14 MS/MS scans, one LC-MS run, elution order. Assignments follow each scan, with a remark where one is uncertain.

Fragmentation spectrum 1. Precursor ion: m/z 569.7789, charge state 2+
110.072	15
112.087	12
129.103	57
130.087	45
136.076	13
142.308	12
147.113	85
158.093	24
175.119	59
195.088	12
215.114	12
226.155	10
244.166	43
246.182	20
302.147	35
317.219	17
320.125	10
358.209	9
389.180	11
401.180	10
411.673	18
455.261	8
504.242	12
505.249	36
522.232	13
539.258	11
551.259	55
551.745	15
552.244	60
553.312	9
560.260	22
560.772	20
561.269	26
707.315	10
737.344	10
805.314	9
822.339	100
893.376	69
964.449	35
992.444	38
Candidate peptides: {"RDYSGQDAVK": "secure, 99%"}
Modified residues: none | Chemical formula: C47H75N15O18 | Organism: Gallus gallus
Assignments: b7+ at 822.34, y1+ at 147.11, b8+ at 893.38, y1-H2O+ at 129.10, y1-NH3+ at 130.09, b9+ at 992.44, a9+ at 964.45, precursor-NH3++ at 561.27, y2+ at 246.18, precursor-H2O++ at 560.77, b7++ at 411.67, y3+ at 317.22, Imm-Y at 136.08, b4+ at 522.23, Imm-R-NH3 at 112.09, b6+ at 707.32, b7-NH3+ at 805.31

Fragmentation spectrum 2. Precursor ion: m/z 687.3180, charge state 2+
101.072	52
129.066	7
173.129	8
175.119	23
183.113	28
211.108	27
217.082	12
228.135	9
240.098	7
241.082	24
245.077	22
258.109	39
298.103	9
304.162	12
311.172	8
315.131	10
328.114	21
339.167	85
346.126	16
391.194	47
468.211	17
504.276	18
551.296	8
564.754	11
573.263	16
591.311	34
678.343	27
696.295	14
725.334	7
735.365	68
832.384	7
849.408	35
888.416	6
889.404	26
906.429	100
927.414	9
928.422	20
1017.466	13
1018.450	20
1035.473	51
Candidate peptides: {"[-17.0265]-QVQEGNGSSLSER": "secure, 99%"}
Modified residues: cyclisation to pyroglutamate on the N-terminus | Chemical formula: C54H88N18O24
Assignments: y9+ at 906.43, b3+ at 339.17, y7+ at 735.37, Imm-Q at 101.07, y10+ at 1035.47, y3+ at 391.19, int. QE at 258.11, y8+ at 849.41, y5+ at 591.31, a2+ at 183.11, b2+ at 211.11, y6+ at 678.34, y9-NH3+ at 889.40, y1+ at 175.12, y10-NH3+ at 1018.45, y4+ at 504.28, b4+ at 468.21, y11-H2O++ at 573.26, b7+ at 696.30, y10-H2O+ at 1017.47, int. SE at 217.08, y2+ at 304.16, int. QEG at 315.13, int. VQ at 228.14, a3+ at 311.17, y8-NH3+ at 832.38, int. QE-H2O at 240.10, y9-H2O+ at 888.42

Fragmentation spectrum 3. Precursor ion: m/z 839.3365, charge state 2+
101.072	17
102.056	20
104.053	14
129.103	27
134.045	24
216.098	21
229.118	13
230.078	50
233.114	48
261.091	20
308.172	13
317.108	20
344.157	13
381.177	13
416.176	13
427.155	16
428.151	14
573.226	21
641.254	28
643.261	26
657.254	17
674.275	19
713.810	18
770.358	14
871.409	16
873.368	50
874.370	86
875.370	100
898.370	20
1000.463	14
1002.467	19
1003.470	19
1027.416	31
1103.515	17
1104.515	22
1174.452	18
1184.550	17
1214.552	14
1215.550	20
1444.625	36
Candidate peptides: {"VAHMETNDEM[+15.9949]QEDL": "probable, 90%"}
Modified residues: oxidation on M10 | Chemical formula: C66H104N18O29S2 | Organism: Gallus gallus
Assignments: b9+ at 1027.42, b8+ at 898.37, Imm-E at 102.06, b10+ at 1174.45, Imm-Q at 101.07, Imm-M at 104.05, b3+ at 308.17, y2-H2O+ at 229.12
Further peaks fit a co-eluting peptide: DNSQQTKPPGEMEVD [z=2] - y1+ at 134.05, b2+ at 230.08, y2+ at 233.11, b3+ at 317.11, b5+ at 573.23, b6+ at 674.28, y8+ at 873.37

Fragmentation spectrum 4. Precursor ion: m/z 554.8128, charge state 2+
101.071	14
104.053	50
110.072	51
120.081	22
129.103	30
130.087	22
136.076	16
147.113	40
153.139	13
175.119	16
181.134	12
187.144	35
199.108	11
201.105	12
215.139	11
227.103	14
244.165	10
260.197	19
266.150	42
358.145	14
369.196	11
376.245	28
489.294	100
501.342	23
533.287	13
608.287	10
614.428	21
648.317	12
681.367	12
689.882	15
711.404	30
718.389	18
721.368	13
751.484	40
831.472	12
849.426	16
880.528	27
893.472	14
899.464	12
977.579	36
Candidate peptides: {"MPEHLLQLK": "secure, 99%"}
Modified residues: none | Chemical formula: C50H85N13O13S | Organism: Gallus gallus
Assignments: y8++ at 489.29, Imm-H at 110.07, Imm-M at 104.05, y1+ at 147.11, y6+ at 751.48, y8+ at 977.58, y1-H2O+ at 129.10, y6++ at 376.25, y7+ at 880.53, y4+ at 501.34, y1-NH3+ at 130.09, y5+ at 614.43, y2+ at 260.20, int. PEHLLQ at 718.39, b7+ at 849.43, b3+ at 358.15, int. PE at 227.10, Imm-Q at 101.07, b6+ at 721.37, a2+ at 201.11, int. PE-CO at 199.11, b5+ at 608.29

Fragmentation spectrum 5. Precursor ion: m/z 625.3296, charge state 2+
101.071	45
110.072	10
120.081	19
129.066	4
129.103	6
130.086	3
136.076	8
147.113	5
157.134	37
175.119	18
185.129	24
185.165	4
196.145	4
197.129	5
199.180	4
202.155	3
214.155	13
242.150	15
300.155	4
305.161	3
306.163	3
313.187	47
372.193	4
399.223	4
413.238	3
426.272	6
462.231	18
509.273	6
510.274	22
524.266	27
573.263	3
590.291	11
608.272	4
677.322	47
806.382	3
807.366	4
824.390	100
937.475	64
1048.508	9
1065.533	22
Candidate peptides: {"ALQIFSQGTER": "secure, 99%"}
Modified residues: none | Chemical formula: C54H88N16O18
Assignments: y7+ at 824.39, y8+ at 937.48, y6+ at 677.32, b3+ at 313.19, Imm-Q at 101.07, a2+ at 157.13, y9-H2O++ at 524.27, b2+ at 185.13, y9+ at 1065.53, Imm-F at 120.08, y1+ at 175.12, y4+ at 462.23, int. LQ at 242.15, int. LQ-CO at 214.16, y5+ at 590.29, y9-NH3+ at 1048.51, b4+ at 426.27, y7-NH3+ at 807.37, y7-H2O+ at 806.38, y5-NH3+ at 573.26

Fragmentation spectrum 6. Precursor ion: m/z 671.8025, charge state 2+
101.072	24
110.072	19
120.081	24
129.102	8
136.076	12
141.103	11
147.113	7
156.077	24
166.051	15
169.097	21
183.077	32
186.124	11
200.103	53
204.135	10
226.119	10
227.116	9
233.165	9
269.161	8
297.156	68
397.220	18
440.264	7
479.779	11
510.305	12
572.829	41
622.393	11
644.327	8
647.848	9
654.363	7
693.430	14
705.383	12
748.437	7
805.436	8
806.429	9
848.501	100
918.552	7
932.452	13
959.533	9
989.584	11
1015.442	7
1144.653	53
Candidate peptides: {"AQQYLDMC[+57.0215]WK": "probable, 90%"}
Modified residues: carbamidomethylation on C8 | Chemical formula: C59H87N15O17S2
Assignments: b2+ at 200.10, b2-NH3+ at 183.08, Imm-Q at 101.07, Imm-Y at 136.08, y1-H2O+ at 129.10, y1+ at 147.11, y7+ at 1015.44

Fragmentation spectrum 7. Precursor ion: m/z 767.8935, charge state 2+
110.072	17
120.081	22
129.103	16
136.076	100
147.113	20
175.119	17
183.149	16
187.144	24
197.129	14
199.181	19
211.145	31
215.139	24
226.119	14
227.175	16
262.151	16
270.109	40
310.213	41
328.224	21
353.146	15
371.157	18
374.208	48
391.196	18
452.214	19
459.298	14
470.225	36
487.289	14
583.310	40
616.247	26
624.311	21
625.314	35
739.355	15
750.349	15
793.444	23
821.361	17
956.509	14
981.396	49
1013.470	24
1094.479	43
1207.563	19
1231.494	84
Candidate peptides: {"LTLLLC[+57.0215]TNADGSEK": "probable, 90%"}
Modified residues: carbamidomethylation on C6 | Chemical formula: C64H111N17O24S | Organism: Gallus gallus
Assignments: y9+ at 981.40, y10+ at 1094.48, b3-H2O+ at 310.21, b2+ at 215.14, a2+ at 187.14, b3+ at 328.22, y1+ at 147.11, y11+ at 1207.56, y8+ at 821.36, y1-H2O+ at 129.10, b2-H2O+ at 197.13

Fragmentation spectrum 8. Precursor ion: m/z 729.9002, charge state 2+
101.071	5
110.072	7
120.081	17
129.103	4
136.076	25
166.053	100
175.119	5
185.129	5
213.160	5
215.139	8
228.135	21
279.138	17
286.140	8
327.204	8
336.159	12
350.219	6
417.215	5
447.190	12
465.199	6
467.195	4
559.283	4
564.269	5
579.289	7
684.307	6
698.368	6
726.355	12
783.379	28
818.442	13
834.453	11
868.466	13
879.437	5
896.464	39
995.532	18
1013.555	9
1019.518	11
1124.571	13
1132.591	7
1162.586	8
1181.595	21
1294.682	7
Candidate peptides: {"LNVLSNPQGELFK": "probable, 90%"}
Modified residues: none | Chemical formula: C66H107N17O20 | Organism: Gallus gallus
Assignments: b2+ at 228.14, Imm-F at 120.08, y7+ at 818.44, y9+ at 1019.52, b3+ at 327.20, b12-H2O+ at 1294.68, Imm-Q at 101.07, y1-H2O+ at 129.10

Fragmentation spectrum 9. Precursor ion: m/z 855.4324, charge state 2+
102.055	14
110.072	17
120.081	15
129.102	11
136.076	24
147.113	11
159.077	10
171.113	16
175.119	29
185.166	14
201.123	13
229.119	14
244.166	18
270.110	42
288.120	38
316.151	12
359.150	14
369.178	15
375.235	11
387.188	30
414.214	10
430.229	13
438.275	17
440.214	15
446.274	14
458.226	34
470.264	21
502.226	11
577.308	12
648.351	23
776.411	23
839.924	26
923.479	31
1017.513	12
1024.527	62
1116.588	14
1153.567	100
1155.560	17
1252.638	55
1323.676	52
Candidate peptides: {"ASEVAVETFQAMATVR": "secure, 99%"}
Modified residues: none | Chemical formula: C73H120N20O25S | Organism: Gallus gallus
Assignments: y10+ at 1153.57, y9+ at 1024.53, y11+ at 1252.64, y12+ at 1323.68, b3-H2O+ at 270.11, b3+ at 288.12, b5+ at 458.23, y8+ at 923.48, b4+ at 387.19, y1+ at 175.12, y7+ at 776.41, y6+ at 648.35, int. VA at 171.11, b4-H2O+ at 369.18, Imm-F at 120.08, b5-H2O+ at 440.21, Imm-E at 102.06, y4+ at 446.27, int. EV at 229.12, a5+ at 430.23, int. TV at 201.12, y5+ at 577.31, int. SEV at 316.15, y3+ at 375.24, b2+ at 159.08

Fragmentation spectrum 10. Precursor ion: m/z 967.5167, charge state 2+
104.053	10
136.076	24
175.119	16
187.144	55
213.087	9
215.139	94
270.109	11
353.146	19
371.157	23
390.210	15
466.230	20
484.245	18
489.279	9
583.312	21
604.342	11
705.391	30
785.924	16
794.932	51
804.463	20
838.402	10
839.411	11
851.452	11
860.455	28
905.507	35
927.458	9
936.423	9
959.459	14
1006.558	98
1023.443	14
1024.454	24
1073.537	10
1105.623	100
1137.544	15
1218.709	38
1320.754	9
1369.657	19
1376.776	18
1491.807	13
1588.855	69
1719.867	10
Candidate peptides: {"TIMPDGTIVTTVTTIQSR": "secure, 99%"}
Modified residues: none | Chemical formula: C82H144N22O29S
Assignments: y10+ at 1105.62, y9+ at 1006.56, b2+ at 215.14, y15+ at 1588.86, a2+ at 187.14, y15++ at 794.93, y11+ at 1218.71, y8+ at 905.51, y6+ at 705.39, y16++ at 860.46, int. PDGT at 371.16, int. PDGTIV at 583.31, y7+ at 804.46, int. PDGTI at 484.25, y13+ at 1376.78, y1+ at 175.12, y15-H2O++ at 785.92, y3+ at 390.21, y14+ at 1491.81, y16-H2O++ at 851.45, int. PDG at 270.11, y5+ at 604.34, Imm-M at 104.05, int. PD at 213.09

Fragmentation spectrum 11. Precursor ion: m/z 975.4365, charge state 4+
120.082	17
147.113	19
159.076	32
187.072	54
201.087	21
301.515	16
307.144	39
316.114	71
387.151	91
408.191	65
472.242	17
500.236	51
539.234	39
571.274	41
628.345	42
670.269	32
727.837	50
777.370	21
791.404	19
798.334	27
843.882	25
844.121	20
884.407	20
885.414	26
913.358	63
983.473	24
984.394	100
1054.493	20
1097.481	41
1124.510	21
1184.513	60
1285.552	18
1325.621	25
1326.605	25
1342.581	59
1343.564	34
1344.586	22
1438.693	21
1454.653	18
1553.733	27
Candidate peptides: {"DAEALASAQQHFNAVSAGLSSNDSGQGTSLADQMMTC[+57.0215]K": "secure, 99%"}
Modified residues: carbamidomethylation on C37 | Chemical formula: C157H252N48O62S3 | Organism: Gallus gallus
Assignments: y8+ at 984.39, b4+ at 387.15, b3+ at 316.11, y3+ at 408.19, y7+ at 913.36, y10+ at 1184.51, y12+ at 1342.58, b2+ at 187.07, b5+ at 500.24, b14++ at 727.84, y9+ at 1097.48, b6+ at 571.27, y2+ at 307.14, y4+ at 539.23, a2+ at 159.08, y5+ at 670.27, y6+ at 798.33, b15+ at 1553.73, b15++ at 777.37, int. AE at 201.09, y1+ at 147.11, y11+ at 1285.55, b14+ at 1454.65, Imm-F at 120.08, a5+ at 472.24

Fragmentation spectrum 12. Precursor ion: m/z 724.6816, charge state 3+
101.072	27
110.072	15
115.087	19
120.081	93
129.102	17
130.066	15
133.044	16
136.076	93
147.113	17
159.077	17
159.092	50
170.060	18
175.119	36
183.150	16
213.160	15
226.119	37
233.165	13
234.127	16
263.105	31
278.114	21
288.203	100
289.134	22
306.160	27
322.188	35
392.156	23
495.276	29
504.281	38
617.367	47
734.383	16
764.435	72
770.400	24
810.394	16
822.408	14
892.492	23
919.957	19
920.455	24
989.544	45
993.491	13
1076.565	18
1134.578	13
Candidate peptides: {"YNNFQLNSDSPQFLTDLR": "secure, 99%"}
Modified residues: none | Chemical formula: C96H142N26O32 | Organism: Gallus gallus
Assignments: y2+ at 288.20, Imm-Y at 136.08, Imm-F at 120.08, y6+ at 764.44, y5+ at 617.37, y8+ at 989.54, y4+ at 504.28, int. PQ at 226.12, y1+ at 175.12, y8++ at 495.28, Imm-Q at 101.07, b3+ at 392.16, y7+ at 892.49, b2+ at 278.11

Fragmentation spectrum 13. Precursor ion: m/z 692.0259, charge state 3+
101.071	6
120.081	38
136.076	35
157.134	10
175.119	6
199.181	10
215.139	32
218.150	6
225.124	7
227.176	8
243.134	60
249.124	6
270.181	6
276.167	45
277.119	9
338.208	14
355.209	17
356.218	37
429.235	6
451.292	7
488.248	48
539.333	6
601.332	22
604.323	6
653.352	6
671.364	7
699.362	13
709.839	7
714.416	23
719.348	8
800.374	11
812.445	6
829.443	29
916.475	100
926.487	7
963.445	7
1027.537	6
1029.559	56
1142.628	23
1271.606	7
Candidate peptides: {"QIPLQSLDLEFADGFQPR": "uncertain, 60%", "something else": "uncertain, 40%"}
Assignments: Imm-F at 120.08, y6+ at 719.35, b2-NH3+ at 225.12, y5+ at 604.32, a1+ at 101.07, y1+ at 175.12
Further peaks fit a co-eluting peptide: ELLLSDLLPDTR [z=2] - b2+ at 243.13, y2+ at 276.17, b3+ at 356.22, y4+ at 488.25, y5+ at 601.33, b6+ at 671.36, y6+ at 714.42, y7+ at 829.44, y8+ at 916.48, y9+ at 1029.56

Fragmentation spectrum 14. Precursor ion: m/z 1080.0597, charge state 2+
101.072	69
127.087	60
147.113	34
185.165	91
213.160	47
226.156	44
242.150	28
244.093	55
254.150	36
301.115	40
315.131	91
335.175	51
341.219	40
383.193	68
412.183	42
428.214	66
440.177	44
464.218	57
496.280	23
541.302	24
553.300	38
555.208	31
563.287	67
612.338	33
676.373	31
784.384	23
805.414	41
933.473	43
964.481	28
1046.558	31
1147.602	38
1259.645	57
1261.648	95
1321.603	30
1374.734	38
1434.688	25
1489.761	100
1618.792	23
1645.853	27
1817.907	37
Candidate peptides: {"NEALIALLNEGEELDQLM[+15.9949]K": "probable, 90%"}
Modified residues: oxidation on M18 | Chemical formula: C92H155N23O34S | Organism: Gallus gallus
Assignments: b3+ at 315.13, Imm-Q at 101.07, b4+ at 428.21, b2+ at 244.09, int. NEG at 301.12, y1+ at 147.11, b6+ at 612.34, y11+ at 1321.60, y12+ at 1434.69, b5+ at 541.30, y14+ at 1618.79
Further peaks fit a co-eluting peptide: VIQGDGVDINTLQEIVEGMK [z=2] - b2+ at 213.16, y3+ at 335.18, b3+ at 341.22, y4+ at 464.22, y5+ at 563.29, y6+ at 676.37, b8+ at 784.38, y7+ at 805.41, y8+ at 933.47, y9+ at 1046.56, y10+ at 1147.60, y11+ at 1261.65, y12+ at 1374.73, y13+ at 1489.76, y15+ at 1645.85, y17+ at 1817.91

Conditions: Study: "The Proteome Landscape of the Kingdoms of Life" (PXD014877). Protease: trypsin. Peptides were fragmented with HCD and the spectra were recorded on Q Exactive.